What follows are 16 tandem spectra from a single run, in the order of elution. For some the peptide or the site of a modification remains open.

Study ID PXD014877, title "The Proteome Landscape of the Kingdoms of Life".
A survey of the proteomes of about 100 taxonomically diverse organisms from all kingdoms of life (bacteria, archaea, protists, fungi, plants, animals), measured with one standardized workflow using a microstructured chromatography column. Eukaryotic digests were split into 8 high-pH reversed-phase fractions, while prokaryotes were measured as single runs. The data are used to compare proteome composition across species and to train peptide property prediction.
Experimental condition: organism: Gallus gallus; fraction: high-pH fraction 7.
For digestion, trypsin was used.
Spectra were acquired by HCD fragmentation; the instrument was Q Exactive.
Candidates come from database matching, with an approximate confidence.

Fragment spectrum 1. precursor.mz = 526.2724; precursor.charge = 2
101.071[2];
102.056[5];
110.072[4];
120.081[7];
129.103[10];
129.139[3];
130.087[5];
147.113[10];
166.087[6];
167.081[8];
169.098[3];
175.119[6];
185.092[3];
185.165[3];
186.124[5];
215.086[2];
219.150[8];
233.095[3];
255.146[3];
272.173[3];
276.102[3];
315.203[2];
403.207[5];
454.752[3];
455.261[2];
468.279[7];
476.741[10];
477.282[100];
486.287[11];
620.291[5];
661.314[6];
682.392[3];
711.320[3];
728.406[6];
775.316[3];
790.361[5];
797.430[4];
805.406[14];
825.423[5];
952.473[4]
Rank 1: VFK[+57.0215]EESQK
Confidence in the match: likely, 75%
Fragment ions: Q immonium = 101.071; E immonium = 102.056; F immonium = 120.081; y1-H2O = 129.103; y1-NH3 = 130.087; y1 = 147.113; a2 = 219.150; y6++ = 403.207; y7++ = 476.741; y5 = 620.291; y6 = 805.406; y7 = 952.473

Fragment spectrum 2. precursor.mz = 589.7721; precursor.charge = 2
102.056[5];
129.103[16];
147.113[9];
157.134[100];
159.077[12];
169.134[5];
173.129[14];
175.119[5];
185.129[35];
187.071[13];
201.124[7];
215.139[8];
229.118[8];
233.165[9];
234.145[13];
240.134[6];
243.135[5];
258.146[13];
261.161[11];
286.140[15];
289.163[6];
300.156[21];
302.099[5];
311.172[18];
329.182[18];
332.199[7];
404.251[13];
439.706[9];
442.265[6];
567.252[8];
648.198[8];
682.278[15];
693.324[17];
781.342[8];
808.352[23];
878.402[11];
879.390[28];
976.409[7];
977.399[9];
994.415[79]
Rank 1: ALDADC[+57.0215]EGISK
Confidence in the match: confident, 99%
Modifications: carbamidomethylation on C6
Protein: Dedicator of cytokinesis 8 (DOCK8, A0A8V0Y442)
Specificity: one end was not made by the enzyme
Fragment ions: E immonium = 102.056; y1-H2O = 129.103; y1 = 147.113; a2 = 157.134; int DA-CO = 159.077; int IS-CO = 173.129; b2 = 185.129; int DA = 187.071; int IS = 201.124; int LD = 229.118; y2 = 234.145; y5-H2O++ = 258.146; b3 = 300.156; int DAD = 302.099; y4 = 404.251; y6 = 693.324; y7 = 808.352; y8 = 879.390; y9-H2O = 976.409; y9-NH3 = 977.399; y9 = 994.415

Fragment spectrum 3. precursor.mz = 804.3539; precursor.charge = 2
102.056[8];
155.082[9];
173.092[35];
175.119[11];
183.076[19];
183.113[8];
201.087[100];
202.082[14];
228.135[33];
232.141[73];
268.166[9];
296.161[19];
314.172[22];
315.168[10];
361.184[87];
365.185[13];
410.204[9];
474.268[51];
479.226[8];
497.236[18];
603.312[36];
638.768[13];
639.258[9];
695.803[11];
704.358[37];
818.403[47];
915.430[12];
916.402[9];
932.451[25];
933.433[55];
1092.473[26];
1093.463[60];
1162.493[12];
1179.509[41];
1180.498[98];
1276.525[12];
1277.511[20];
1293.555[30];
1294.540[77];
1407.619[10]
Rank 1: EALNSC[+57.0215]N[+0.9840]NTEIEGR
Confidence in the match: confident, 99%
Modifications: carbamidomethylation on C6 and deamidation on N7
Protein: Nucleolin (NCL, P15771)
Fragment ions: a1 = 102.056; a2 = 173.092; y1 = 175.119; b2-H2O = 183.076; b2 = 201.087; int NS = 202.082; int LN = 228.135; y2 = 232.141; b3-H2O = 296.161; b3 = 314.172; int LNS = 315.168; y3 = 361.184; b4-H2O = 410.204; y4 = 474.268; b5-H2O = 497.236; y5 = 603.312; y11-H2O++ = 638.768; y11-NH3++ = 639.258; y12-NH3++ = 695.803; y6 = 704.358; y7 = 818.403; y8-NH3 = 916.402; y8 = 933.433; y9 = 1093.463; y10 = 1180.498; y11-H2O = 1276.525; y11-NH3 = 1277.511; y11 = 1294.540; y12 = 1407.619

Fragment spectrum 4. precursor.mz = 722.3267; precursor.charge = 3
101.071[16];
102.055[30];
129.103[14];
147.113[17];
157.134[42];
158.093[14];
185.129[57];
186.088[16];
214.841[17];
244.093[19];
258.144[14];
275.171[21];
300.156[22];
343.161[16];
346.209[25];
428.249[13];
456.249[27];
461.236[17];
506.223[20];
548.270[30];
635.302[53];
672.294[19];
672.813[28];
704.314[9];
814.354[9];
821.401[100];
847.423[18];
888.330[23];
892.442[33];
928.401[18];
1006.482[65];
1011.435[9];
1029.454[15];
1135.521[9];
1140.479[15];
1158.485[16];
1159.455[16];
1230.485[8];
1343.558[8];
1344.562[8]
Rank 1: IADGVDENNTENAVSSSDAQK as its M+1 isotope
Confidence in the match: confident, 99%
Modifications: none
Protein: protein-tyrosine-phosphatase (PTPN12, A0A8V0YAF3)
Fragment ions: Q immonium = 101.071; E immonium = 102.055; y1-H2O = 129.103; y1 = 147.113; a2 = 157.134; int NA-CO = 158.093; b2 = 185.129; int NA = 186.088; int EN = 244.093; y2-NH3 = 258.144; y2 = 275.171; b3 = 300.156; int ADGV = 343.161; y3 = 346.209; a5 = 428.249; b5 = 456.249; y4 = 461.236; y5 = 548.270; y6 = 635.302; y7-H2O = 704.314; b8 = 814.354; y8 = 821.401; y9 = 892.442; b9 = 928.401; y10 = 1006.482; b10-H2O = 1011.435; b10 = 1029.454; y11 = 1135.521; b11-H2O = 1140.479; b11 = 1158.485; b13 = 1343.558; b13 isotope = 1344.562

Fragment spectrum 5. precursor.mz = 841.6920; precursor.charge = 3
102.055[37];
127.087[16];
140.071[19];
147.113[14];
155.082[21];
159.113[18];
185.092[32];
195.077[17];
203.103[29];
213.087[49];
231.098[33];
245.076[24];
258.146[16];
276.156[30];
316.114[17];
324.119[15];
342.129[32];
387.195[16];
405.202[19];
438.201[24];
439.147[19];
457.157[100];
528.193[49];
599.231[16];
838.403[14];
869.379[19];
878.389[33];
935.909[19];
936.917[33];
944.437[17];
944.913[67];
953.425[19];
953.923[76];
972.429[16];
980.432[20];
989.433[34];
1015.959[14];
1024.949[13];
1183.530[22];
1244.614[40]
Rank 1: ETEDAAPTRPQEESEETW[+31.9898]EEK
Confidence in the match: unlikely, 35%
Fragment ions: a1 = 102.055; y1 = 147.113; y3++ = 203.103; b2-H2O = 213.087; b2 = 231.098; int ED = 245.076; y2-H2O = 258.146; y2 = 276.156; int EDA = 316.114; b3-H2O = 342.129; y3-H2O = 387.195; y3 = 405.202; b4-H2O = 457.157; b5-H2O = 528.193; b6-H2O = 599.231; y15-H2O++ = 944.913; b9-H2O = 953.425; y15++ = 953.923; y16-H2O++ = 980.432; y16++ = 989.433; y17-H2O++ = 1015.959; y17++ = 1024.949

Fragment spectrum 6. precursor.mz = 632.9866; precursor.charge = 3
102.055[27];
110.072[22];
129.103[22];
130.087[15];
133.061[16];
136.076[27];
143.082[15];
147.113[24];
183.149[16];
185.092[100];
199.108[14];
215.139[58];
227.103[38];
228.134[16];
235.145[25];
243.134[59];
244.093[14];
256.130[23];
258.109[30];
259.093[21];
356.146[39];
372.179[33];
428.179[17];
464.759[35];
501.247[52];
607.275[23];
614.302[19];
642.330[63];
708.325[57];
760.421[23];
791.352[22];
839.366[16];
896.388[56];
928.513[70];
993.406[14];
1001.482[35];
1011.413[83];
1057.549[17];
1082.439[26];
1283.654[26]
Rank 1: IEELEPEEPAAEEVK[+57.0215]K
Confidence in the match: unlikely, 30%
Fragment ions: E immonium = 102.055; y1-H2O = 129.103; y1-NH3 = 130.087; y1 = 147.113; a2 = 215.139; b2 = 243.134; int EPE = 356.146; b3 = 372.179; y8++ = 464.759; b5 = 614.302; y11++ = 642.330; y6 = 760.421; y8 = 928.513; y9 = 1057.549; y11 = 1283.654

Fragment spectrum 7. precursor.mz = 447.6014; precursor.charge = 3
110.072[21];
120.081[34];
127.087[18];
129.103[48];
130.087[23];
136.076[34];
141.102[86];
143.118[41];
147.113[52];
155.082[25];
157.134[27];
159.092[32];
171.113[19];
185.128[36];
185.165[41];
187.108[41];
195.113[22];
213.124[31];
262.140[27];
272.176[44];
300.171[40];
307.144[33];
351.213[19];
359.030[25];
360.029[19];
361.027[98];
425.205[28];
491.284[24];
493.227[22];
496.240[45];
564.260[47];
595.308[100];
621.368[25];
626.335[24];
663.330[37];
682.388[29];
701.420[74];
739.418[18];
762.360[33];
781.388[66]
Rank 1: VGNAK[+57.0215]IPLSSGIK
Confidence in the match: unlikely, 35%
Fragment ions: a2 = 129.103; y1-NH3 = 130.087; y1 = 147.113; y7++ = 351.213; y5 = 491.284; y12++ = 621.368; y7 = 701.420

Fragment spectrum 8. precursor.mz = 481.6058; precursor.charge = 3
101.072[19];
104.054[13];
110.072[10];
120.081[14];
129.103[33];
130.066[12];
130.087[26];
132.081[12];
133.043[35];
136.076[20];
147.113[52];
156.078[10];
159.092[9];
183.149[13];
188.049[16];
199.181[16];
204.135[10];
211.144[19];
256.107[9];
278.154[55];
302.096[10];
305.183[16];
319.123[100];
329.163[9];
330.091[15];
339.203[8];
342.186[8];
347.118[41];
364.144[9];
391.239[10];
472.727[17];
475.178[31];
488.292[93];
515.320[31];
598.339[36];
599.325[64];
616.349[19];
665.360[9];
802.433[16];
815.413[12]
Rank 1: ILEK[+57.0215]C[+57.0215]NLPLTGK
Confidence in the match: possible, 55%
Could also be: [+57.0215]-ILEKC[+57.0215]NLPLTGK (unlikely, 10%); ILE[+57.0215]KC[+57.0215]NLPLTGK (unlikely, 5%)
The site of the modification is ambiguous.
Fragment ions, taking the likeliest candidate: y1-H2O = 129.103; y1-NH3 = 130.087; C(cam) immonium = 133.043; y1 = 147.113; a2 = 199.181; y2 = 204.135; y3 = 305.183; b5-H2O++ = 342.186; y5 = 515.320; y11++ = 665.360; b6 = 815.413

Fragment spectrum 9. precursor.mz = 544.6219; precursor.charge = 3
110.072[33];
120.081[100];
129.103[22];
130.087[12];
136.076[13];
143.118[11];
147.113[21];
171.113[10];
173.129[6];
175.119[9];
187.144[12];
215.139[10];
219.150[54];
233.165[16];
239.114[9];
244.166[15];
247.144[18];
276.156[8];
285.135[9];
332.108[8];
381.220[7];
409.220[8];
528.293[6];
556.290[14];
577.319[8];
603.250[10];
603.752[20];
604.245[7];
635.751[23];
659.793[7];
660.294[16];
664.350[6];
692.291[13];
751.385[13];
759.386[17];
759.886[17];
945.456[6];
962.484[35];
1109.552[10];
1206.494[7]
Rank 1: LGLTHFPNSSSTLEK as its M+1 isotope
Confidence in the match: confident, 99%
Modifications: none
Protein: Histone-lysine N-methyltransferase 2D (KMT2D, A0A8V0ZTY1)
Fragment ions: H immonium = 110.072; F immonium = 120.081; y1-H2O = 129.103; y1-NH3 = 130.087; a2 = 143.118; y1 = 147.113; b2 = 171.113; int LT-CO = 187.144; int LT = 215.139; int TH = 239.114; y2 = 276.156; int HF = 285.135; int GLTH = 409.220; y5 = 577.319; y6 = 664.350; y7 = 751.385; y14++ = 759.386; y14++ isotope = 759.886; y9-NH3 = 945.456; y9 = 962.484; y10 = 1109.552

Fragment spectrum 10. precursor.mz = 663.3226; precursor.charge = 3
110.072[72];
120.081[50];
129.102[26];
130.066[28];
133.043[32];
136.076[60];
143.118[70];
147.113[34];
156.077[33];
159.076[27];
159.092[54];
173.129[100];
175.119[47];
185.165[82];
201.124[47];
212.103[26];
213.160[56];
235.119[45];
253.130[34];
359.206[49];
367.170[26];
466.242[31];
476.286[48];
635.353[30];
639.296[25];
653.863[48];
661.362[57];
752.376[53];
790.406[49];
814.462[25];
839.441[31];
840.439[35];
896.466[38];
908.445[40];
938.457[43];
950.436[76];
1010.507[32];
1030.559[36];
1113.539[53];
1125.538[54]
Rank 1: LVC[+57.0215]HELWVC[+57.0215]ENATVTR as its M+1 isotope
Confidence in the match: confident, 99%
Modifications: carbamidomethylation on C3 and carbamidomethylation on C9
Protein: ATP binding cassette subfamily F member 3 (ABCF3, A0A8V0YXV2)
Fragment ions: H immonium = 110.072; C(cam) immonium = 133.043; W immonium = 159.092; y1 = 175.119; a2 = 185.165; b2 = 213.160; y4 = 476.286; b5 = 639.296; y6 = 661.362; b6 = 752.376; y7 = 790.406; b7 = 938.457; y8 = 950.436

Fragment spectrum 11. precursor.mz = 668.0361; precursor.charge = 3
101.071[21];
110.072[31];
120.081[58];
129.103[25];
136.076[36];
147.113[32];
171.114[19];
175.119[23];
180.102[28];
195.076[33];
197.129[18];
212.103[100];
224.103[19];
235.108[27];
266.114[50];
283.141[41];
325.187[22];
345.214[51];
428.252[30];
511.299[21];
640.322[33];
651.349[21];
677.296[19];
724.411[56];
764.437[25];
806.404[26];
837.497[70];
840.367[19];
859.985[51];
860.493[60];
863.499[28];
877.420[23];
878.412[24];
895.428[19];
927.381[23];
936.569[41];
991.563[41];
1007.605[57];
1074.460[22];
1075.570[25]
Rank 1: NPAPVQNSSVAVLNVNHIK as its M+1 isotope
Confidence in the match: confident, 99%
Modifications: none
Protein: Ankyrin repeat domain-containing protein 17 (ANKRD17, A0A8V0XJW5)
Fragment ions: Q immonium = 101.071; H immonium = 110.072; y1-H2O = 129.103; y1 = 147.113; int VA = 171.114; b2-NH3 = 195.076; int PV = 197.129; b2 = 212.103; b3-NH3 = 266.114; b3 = 283.141; int PVQ = 325.187; y4 = 511.299; y6 = 724.411; y7 = 837.497; y16++ = 859.985; y16++ isotope = 860.493; b9-H2O = 877.420; b9 = 895.428; y8 = 936.569; y9 = 1007.605

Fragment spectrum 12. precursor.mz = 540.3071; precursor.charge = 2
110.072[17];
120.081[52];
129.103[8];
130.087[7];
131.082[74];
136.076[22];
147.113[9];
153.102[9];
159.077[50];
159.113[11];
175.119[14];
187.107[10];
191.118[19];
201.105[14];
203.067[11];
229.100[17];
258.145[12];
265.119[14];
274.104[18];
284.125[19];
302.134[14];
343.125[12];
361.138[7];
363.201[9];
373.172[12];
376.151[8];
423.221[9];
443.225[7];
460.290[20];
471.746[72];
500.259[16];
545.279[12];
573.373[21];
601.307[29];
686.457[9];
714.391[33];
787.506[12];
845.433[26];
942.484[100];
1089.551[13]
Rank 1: EYTLILTAR
Confidence in the match: probable, 90%
Modifications: none
Protein: Phosphoinositide phospholipase C (PIBPPDD4L, A0A8V0ZSL8)
Fragment ions: Y immonium = 136.076; y1 = 175.119; a2 = 265.119; b3-H2O = 376.151; y4 = 460.290; y5 = 573.373; y6 = 686.457; y7 = 787.506

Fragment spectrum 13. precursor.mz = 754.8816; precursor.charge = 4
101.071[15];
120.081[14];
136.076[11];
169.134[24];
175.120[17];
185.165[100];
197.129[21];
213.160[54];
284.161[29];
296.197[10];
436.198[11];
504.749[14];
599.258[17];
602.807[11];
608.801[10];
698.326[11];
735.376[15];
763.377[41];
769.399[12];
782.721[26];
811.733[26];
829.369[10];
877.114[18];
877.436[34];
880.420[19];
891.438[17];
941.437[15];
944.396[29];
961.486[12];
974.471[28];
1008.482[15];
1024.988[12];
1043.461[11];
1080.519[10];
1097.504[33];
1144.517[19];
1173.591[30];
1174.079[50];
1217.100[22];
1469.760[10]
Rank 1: LVSSPVSPSITPHEDPSQQFLHQSLER as its M+1 isotope
Confidence in the match: probable, 90%
Modifications: none
Protein: Integrator complex subunit 4 (INTS4, A0A8V0XEA1)
Fragment ions: Q immonium = 101.071; F immonium = 120.081; int PV-CO = 169.134; y1 = 175.120; a2 = 185.165; int PV = 197.129; b2 = 213.160; int SPV = 284.161; y12++ = 735.376; y6 = 769.399; y20+++ = 782.721; y21+++ = 811.733; y23+++ = 877.114; y16++ = 974.471; y17++ = 1024.988; y20++ = 1173.591; y21++ = 1217.100; y12 = 1469.760

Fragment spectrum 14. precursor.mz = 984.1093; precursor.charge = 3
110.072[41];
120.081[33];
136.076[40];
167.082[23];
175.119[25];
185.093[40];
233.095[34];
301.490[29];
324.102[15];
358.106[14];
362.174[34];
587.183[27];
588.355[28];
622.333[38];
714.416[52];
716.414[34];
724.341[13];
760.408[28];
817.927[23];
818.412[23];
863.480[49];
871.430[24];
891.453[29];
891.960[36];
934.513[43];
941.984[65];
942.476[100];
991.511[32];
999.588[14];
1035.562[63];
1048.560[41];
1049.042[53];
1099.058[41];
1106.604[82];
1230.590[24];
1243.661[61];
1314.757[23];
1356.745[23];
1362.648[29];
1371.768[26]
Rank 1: EMDNDM[+15.9949]TNVTFDYLHATAFQGTALAR as its M+2 isotope
Confidence in the match: probable, 95%
Modifications: oxidation on M6
Fragment ions: H immonium = 110.072; F immonium = 120.081; Y immonium = 136.076; y1 = 175.119; a2 = 233.095; b3-H2O = 358.106; b5-H2O = 587.183; y6 = 588.355; y12++ = 622.333; y7 = 716.414; y14++ = 760.408; y15++ = 817.927; y8 = 863.480; y16++ = 891.453; y16++ isotope = 891.960; y9 = 934.513; y17++ = 941.984; y18++ = 991.511; y10 = 1035.562; y20++ = 1099.058; y11 = 1106.604; y12 = 1243.661; y13 = 1356.745

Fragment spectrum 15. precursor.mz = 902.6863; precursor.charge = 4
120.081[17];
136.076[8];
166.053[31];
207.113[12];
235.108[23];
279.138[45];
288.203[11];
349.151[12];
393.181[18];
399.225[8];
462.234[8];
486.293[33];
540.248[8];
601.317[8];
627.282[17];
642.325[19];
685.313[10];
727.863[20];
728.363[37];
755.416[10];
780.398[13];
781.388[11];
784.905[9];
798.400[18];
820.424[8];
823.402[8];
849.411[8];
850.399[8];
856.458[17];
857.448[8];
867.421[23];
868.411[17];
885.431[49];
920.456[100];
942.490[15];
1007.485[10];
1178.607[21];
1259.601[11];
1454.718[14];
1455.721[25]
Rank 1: ADIGTPSNFQHIGHVGWDPNTGFDVNNLDPELK as its M+3 isotope
Confidence in the match: possible, 55%
Fragment ions: F immonium = 120.081; y4 = 486.293; y5 = 601.317; y16-H2O++ = 885.431; y8 = 942.490

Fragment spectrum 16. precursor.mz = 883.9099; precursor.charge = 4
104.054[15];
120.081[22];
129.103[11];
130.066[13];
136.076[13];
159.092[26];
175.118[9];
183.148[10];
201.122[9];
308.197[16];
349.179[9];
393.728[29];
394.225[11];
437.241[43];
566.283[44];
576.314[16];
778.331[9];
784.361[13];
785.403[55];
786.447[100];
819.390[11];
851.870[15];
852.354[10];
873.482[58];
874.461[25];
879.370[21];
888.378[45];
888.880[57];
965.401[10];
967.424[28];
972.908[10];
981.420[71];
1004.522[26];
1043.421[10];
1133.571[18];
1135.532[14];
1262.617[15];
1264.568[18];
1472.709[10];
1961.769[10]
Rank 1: EMMTGGLHGEPHPSDQAWPPLEEMSPLNLSSR as its M+2 isotope
Confidence in the match: probable, 90%
Modifications: none
Protein: WIZ zinc finger (WIZ, A0A8V0XKD4)
Fragment ions: M immonium = 104.054; W immonium = 159.092; y1 = 175.118; int PPL = 308.197; y3 = 349.179; y7++ = 393.728; y8++ = 437.241; int PPLEE = 566.283; y5 = 576.314; y14++ = 785.403; y7 = 786.447; y8 = 873.482; b17-H2O++ = 879.370; b17++ = 888.378; b17++ isotope = 888.880; b18-NH3++ = 972.908; b18++ = 981.420; y9 = 1004.522; b10 = 1043.421; y10 = 1133.571; y11 = 1262.617